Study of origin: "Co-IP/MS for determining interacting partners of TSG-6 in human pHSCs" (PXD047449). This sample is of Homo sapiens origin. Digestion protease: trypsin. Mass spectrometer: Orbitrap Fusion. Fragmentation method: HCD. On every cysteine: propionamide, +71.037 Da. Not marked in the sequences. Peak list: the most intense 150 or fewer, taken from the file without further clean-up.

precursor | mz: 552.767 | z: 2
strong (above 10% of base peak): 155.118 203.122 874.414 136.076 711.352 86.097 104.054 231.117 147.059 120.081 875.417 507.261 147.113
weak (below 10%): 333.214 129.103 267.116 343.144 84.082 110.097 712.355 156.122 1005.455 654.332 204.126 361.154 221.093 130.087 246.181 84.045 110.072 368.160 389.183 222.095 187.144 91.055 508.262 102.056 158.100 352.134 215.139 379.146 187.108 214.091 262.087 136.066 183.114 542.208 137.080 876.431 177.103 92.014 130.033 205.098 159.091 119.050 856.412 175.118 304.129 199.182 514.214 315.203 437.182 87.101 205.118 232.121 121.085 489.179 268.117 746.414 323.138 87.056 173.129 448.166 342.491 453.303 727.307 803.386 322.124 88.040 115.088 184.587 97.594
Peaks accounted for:
mz,ion
147.113,y1 +K
246.181,y2 +V
333.214,y3 +S
507.261,y4 +C
654.332,y5 +F
711.352,y6 +G
874.414,y7 +Y
1005.455,y8 +M
231.117,b2 +VM
129.103,y1-H2O
130.087,y1-NH3
315.203,y3-H2O
856.412,y7-H2O
203.122,a2
177.103,int GF-CO
187.108,int SV
205.098,int GF
221.093,int YG
262.087,int CS
322.124,int FC
343.144,int CSV-H2O
352.134,int MYG
361.154,int CSV
368.160,int YGF
379.146,int GFC
542.208,int YGFC
84.082,Imm-K-NH3
104.054,Imm-M
120.081,Imm-F
136.076,Imm-Y
121.085,Imm-F isotope
137.080,Imm-Y isotope
204.126,a2 isotope
232.121,b2 isotope
508.262,y4 isotope
712.355,y6 isotope
875.417,y7 isotope
Best match: VMYGFCSVK [99%]
Mods: only the fixed ones
Chemical formula: C50H77N11O13S2
Calculated mass: 1103.5144 Da
Share of listed intensity explained: 62%
Cleavages seen: 8 of 8
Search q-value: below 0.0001
Protein: Drebrin (DBN1, Q16643)
Protein's organism: Homo sapiens
Neutral mass: 1103.519 Da
Order taken from the database: none